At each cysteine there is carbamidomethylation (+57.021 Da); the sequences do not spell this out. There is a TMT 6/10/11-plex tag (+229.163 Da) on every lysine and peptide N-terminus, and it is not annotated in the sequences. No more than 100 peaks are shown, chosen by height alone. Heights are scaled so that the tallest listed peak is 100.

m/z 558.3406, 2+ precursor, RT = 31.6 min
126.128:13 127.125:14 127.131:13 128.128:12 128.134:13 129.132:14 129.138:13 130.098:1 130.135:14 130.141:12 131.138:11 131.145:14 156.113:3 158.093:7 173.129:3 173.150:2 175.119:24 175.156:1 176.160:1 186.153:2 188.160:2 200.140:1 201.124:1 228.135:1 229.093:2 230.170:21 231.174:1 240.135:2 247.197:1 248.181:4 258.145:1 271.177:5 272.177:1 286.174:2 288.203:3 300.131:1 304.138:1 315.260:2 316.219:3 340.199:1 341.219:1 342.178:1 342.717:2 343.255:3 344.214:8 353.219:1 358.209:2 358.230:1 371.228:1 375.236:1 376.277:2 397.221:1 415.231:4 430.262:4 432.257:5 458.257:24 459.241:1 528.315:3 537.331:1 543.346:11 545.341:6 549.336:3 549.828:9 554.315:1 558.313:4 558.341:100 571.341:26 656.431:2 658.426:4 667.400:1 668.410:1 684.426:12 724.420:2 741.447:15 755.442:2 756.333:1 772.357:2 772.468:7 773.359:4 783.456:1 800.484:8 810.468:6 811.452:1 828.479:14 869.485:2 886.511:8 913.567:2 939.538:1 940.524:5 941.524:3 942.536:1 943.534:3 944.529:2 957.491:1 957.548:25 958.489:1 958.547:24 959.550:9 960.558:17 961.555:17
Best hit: NNLLGSLR (0.99)
Elemental formula: C45[13C]4H87N14[15N]O14
Calculated monoisotopic mass: 1114.6661 Da
Share of listed intensity explained: 74%
Cleavages seen: 7 of 7
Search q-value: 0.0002
Labelled peaks: reporter at 126.128, reporter at 127.125, reporter at 127.131, reporter at 128.128, reporter at 128.134, reporter at 129.132, reporter at 129.138, reporter at 130.135, reporter at 130.141, reporter at 131.138, reporter at 131.145, y1-17 at 158.093, int. SL-28 at 173.129, y1 at 175.119, int. NL-28 at 200.140, int. SL at 201.124, int. NL at 228.135, tag ion at 230.170, tag ion iso1 at 231.174, int. LGS-18 at 240.135, int. LGS at 258.145, y2-17 at 271.177, y2 at 288.203, a1 at 316.219, int. NLL at 341.219, b1 at 344.214, y3-17 at 358.209, int. LLGS at 371.228, y3 at 375.236, y4-17 at 415.231, a2 at 430.262, y4 at 432.257, b2 at 458.257, y5-17 at 528.315, a3 at 543.346, y5 at 545.341, parent-18^2+ at 549.336, parent-17^2+ at 549.828, b3-17 at 554.315, parent^2+ at 558.341, b3 at 571.341, a4 at 656.431, y6 at 658.426, b4-17 at 667.400, b4 at 684.426, b5-17 at 724.420, b5 at 741.447, y7-17 at 755.442, y7 at 772.468, a6 at 800.484, b6-18 at 810.468, b6-17 at 811.452, b6 at 828.479

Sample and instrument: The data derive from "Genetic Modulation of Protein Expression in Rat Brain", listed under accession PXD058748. The analysed material came from Rattus norvegicus. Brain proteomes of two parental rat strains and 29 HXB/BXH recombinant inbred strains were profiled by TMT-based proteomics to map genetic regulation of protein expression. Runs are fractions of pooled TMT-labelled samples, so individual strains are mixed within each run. Sample conditions: material: whole brain. Digestion was done with trypsin. Data were collected with HCD fragmentation on Orbitrap Fusion.